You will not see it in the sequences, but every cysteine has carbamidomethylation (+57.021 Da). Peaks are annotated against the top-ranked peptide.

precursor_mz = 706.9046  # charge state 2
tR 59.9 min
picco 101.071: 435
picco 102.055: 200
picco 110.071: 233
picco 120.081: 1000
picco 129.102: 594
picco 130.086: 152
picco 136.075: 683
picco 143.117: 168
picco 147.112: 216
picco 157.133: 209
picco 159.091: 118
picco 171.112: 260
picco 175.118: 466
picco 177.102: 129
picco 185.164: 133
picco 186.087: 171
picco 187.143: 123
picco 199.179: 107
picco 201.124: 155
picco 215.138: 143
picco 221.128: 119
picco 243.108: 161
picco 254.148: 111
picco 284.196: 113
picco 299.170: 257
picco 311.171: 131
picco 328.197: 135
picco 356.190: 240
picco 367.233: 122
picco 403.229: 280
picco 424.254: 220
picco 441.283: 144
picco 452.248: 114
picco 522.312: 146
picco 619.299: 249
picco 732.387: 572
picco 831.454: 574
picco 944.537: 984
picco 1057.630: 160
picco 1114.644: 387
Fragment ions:
mz,ion
101.071,immonium Q
102.055,immonium E
143.117,a2
171.112,b2
175.118,y1
186.087,int(GQ)
187.143,int(LT-CO)
215.138,int(LT)
243.108,int(GQG)
284.196,int(GIL)
299.170,b3
328.197,a4
356.190,b4
403.229,y3
452.248,b5-NH3
619.299,y5
732.387,y6
831.454,y7
944.537,y8
1057.630,y9
1114.644,y10
Suggested sequence: LGQGILVLTDVER
Certainty: 90%
Modified residues: none; Calculated monoisotopic mass: 1411.8035 Da; Error: -6.2 ppm; Species: Phaeodactylum tricornutum; Residues the ladder does not order: L1-G2, T9-D10, V11-E12

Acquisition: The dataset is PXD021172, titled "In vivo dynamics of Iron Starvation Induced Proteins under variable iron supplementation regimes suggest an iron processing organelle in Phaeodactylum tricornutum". Sample from Phaeodactylum tricornutum. Conditions of this sample: material: cells. Digestion of the proteins employed trypsin. Instrument | Q Exactive Plus.